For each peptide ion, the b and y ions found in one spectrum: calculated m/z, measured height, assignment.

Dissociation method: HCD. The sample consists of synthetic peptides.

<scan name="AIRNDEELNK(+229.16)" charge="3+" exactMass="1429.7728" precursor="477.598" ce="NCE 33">
<masses>185.128 245.663 341.230 350.175 376.276 490.319 570.299 603.403 623.833 699.342 732.445 828.385 941.469</masses>
<heights>2 3 3 4 41 100 17 20 5 22 3 62 4</heights>
<label>"b2" "y2^2" "b3" "b6^2" "y1" "y2" "b5" "y3" "y8^2" "b6" "y4" "b7" "b8"</label>
</scan>

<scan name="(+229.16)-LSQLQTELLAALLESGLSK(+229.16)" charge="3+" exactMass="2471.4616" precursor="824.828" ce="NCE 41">
<masses>343.254 376.276 430.286 463.308 558.345 576.392 633.413 671.429 720.445 722.453 799.488 849.488 900.535 901.527 962.572 1029.578 1075.656 1142.662 1146.693 1217.730 1255.746 1326.783 1397.820</masses>
<heights>39 82 7 88 45 26 59 50 57 1 62 43 16 7 22 100 8 55 4 4 9 7 5</heights>
<label>"b1" "y1" "b2" "y2" "b3" "y3" "y4" "b4" "y5" "y12^2" "b5" "y6" "b6" "y15^2" "y7" "b7" "y8" "b8" "y9" "y10" "b9" "b10" "b11"</label>
</scan>

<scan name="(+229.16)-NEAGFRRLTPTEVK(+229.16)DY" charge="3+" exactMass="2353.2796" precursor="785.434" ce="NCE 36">
<masses>182.081 344.213 452.746 473.256 530.796 540.792 544.293 587.338 601.314 654.366 686.388 725.909 748.383 753.434 801.433 850.968 882.477 904.484 941.523 1006.044 1060.585 1080.578 1181.625 1294.709</masses>
<heights>10 60 15 100 45 10 30 15 35 45 15 20 40 55 45 25 20 15 25 15 15 65 20 20</heights>
<label>"y1" "b1" "b6^2" "b2" "b7^2" "y7^2" "b3" "b8^2" "b4" "y3" "b10^2" "y10^2" "b5" "y4" "b12^2" "b13^2" "y5" "b6" "y14^2" "y15^2" "b7" "y7" "y8" "y9"</label>
</scan>

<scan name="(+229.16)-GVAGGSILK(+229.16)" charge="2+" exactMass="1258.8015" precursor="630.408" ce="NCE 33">
<masses>287.192 376.276 386.260 457.297 489.360 514.319 571.340 602.444 658.372 689.476 746.497 771.456 803.519 874.556 884.540 973.624</masses>
<heights>40 100 95 62 51 21 17 15 38 17 17 39 44 57 35 12</heights>
<label>"b1" "y1" "b2" "b3" "y2" "b4" "b5" "y3" "b6" "y4" "y5" "b7" "y6" "y7" "b8" "y8"</label>
</scan>

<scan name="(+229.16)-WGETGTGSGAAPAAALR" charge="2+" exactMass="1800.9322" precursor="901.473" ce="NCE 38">
<masses>175.119 288.203 359.240 416.250 430.277 473.271 501.314 598.367 602.314 669.404 703.361 740.441 760.383 797.463 861.430 884.495 918.452 941.516 1005.484 1042.564 1062.505 1099.585 1133.542 1200.633 1204.580 1329.676 1372.669 1386.697 1443.707 1514.744 1627.828</masses>
<heights>100 10 12 79 12 31 4 45 78 19 24 10 17 21 17 13 12 29 9 14 20 32 39 39 51 8 4 47 3 4 6</heights>
<label>"y1" "y2" "y3" "b1" "y4" "b2" "y5" "y6" "b3" "y7" "b4" "y8" "b5" "y9" "b6" "y10" "b7" "y11" "b8" "y12" "b9" "y13" "b10" "y14" "b11" "y15" "b13" "y16" "b14" "b15" "b16"</label>
</scan>

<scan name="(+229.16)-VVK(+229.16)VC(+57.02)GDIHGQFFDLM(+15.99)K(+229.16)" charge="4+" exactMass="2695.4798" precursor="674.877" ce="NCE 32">
<masses>318.701 329.239 376.276 393.286 428.307 442.820 489.623 508.630 522.836 523.311 551.317 600.339 608.860 636.395 649.362 665.402 684.353 687.705 725.399 733.931 740.895 751.422 762.442 826.471 898.491 900.006 1031.053 1045.559 1216.712 1230.639 1329.797</masses>
<heights>2 3 17 3 1 4 11 18 2 10 30 8 100 7 2 39 1 14 1 10 1 9 9 6 7 1 1 3 4 2 2</heights>
<label>"y3^2" "b1" "y1" "b3^2" "b2" "b4^2" "b9^3" "b10^3" "b5^2" "y2" "b11^3" "b12^3" "b7^2" "y3" "b13^3" "b8^2" "y9^2" "b14^3" "b15^3" "b9^2" "y10^2" "y4" "b10^2" "b11^2" "y5" "b12^2" "b14^2" "y6" "b7" "y8" "b8"</label>
</scan>

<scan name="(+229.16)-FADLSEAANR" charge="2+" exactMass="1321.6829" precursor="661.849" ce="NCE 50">
<masses>175.119 289.162 377.239 431.236 448.276 560.279 563.303 647.311 676.387 760.395 763.419 875.422 892.461 946.459 963.498</masses>
<heights>73 9 36 24 20 3 100 4 17 13 14 2 6 1 1</heights>
<label>"y1" "y2" "b1" "y4" "b2" "y5" "b3" "y6" "b4" "y7" "b5" "y8" "b6" "y9" "b7"</label>
</scan>

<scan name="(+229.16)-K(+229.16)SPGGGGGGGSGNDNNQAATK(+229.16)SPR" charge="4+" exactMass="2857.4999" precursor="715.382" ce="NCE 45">
<masses>175.119 272.172 294.218 337.734 359.204 414.771 443.282 444.777 471.792 500.303 528.814 544.325 557.324 585.835 587.428 629.351 657.862 658.368 674.460 714.883 715.881 772.397 772.903 817.509 828.534 829.418 888.546 942.577 959.584 1087.642 1201.685</masses>
<heights>58 46 19 48 54 21 13 13 24 47 61 15 89 100 47 60 51 67 34 34 22 57 36 20 16 22 50 28 50 19 18</heights>
<label>"y1" "y2" "b1^2" "b2^2" "y3" "b4^2" "b5^2" "y6^2" "b6^2" "b7^2" "b8^2" "y8^2" "b9^2" "b10^2" "b1" "b11^2" "b12^2" "y10^2" "b2" "b13^2" "y11^2" "b14^2" "y12^2" "y5" "b4" "b15^2" "y6" "b6" "y7" "y8" "y9"</label>
</scan>

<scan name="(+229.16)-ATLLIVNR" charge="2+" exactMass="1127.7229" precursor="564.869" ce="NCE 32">
<masses>175.119 289.162 301.207 388.230 402.255 501.314 515.339 614.398 628.423 727.482 741.507 828.530 840.576 954.619</masses>
<heights>41 5 19 6 14 8 30 13 92 15 100 46 40 25</heights>
<label>"y1" "y2" "b1" "y3" "b2" "y4" "b3" "y5" "b4" "y6" "b5" "y7" "b6" "b7"</label>
</scan>

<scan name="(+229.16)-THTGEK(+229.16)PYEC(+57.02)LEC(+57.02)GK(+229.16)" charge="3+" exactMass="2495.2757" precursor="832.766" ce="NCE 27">
<masses>331.218 433.297 468.277 556.827 569.324 593.328 686.885 722.370 751.406 755.389 831.422 835.455 871.455 887.964 952.485 964.487 995.485 1015.010 1083.540 1384.644</masses>
<heights>43 29 14 100 14 43 29 29 71 29 29 14 57 43 57 43 29 43 43 29</heights>
<label>"b1" "y2" "b2" "b6^2" "b3" "y3" "b8^2" "y4" "b9^2" "b5" "b10^2" "y5" "y10^2" "b11^2" "b12^2" "y12^2" "y6" "y13^2" "y14^2" "y9"</label>
</scan>

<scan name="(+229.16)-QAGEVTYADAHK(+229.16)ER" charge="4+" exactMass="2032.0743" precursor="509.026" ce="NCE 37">
<masses>175.119 304.162 331.213 352.531 358.229 399.743 406.886 429.266 435.261 486.287 492.775 528.293 609.825 615.330 660.349 709.883 714.398 774.404 815.446 869.515 984.542 1055.579 1164.573</masses>
<heights>11 1 2 2 19 6 2 19 57 31 24 63 74 100 79 12 22 2 6 2 2 2 3</heights>
<label>"y1" "y2" "y3^2" "y7^3" "b1" "y4^2" "y8^3" "b2" "y5^2" "b3" "y6^2" "y7^2" "y8^2" "b4" "y9^2" "y10^2" "b5" "y11^2" "b6" "y5" "y6" "y7" "b9"</label>
</scan>